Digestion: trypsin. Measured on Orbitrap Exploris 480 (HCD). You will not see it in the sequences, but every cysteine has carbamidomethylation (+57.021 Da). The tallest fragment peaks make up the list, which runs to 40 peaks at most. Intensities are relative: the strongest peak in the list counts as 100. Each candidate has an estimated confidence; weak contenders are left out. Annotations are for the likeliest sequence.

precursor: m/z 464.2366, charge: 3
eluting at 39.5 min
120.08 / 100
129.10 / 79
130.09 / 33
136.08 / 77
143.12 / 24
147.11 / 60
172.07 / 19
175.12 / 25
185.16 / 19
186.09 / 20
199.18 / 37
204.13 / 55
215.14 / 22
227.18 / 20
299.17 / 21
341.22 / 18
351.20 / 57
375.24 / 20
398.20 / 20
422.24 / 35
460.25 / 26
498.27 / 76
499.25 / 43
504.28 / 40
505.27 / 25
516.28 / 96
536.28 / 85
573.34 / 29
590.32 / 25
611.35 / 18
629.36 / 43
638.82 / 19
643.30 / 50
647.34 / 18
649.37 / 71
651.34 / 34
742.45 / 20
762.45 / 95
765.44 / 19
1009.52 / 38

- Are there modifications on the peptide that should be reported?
  None.

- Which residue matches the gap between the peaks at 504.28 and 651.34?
  Measured gap 147.06 versus residue mass 147.07: a match to phenylalanine (F).

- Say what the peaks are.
  175.12 is y1, 375.24 is y3, 504.28 is y4, 651.34 is y5, 643.30 is b5, 120.08 is imm(F)

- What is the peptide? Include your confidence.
  ERELDPFETVR
Assignment confidence: 0.99

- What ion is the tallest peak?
  The peak at m/z 120.08 is imm(F): the immonium ion of phenylalanine.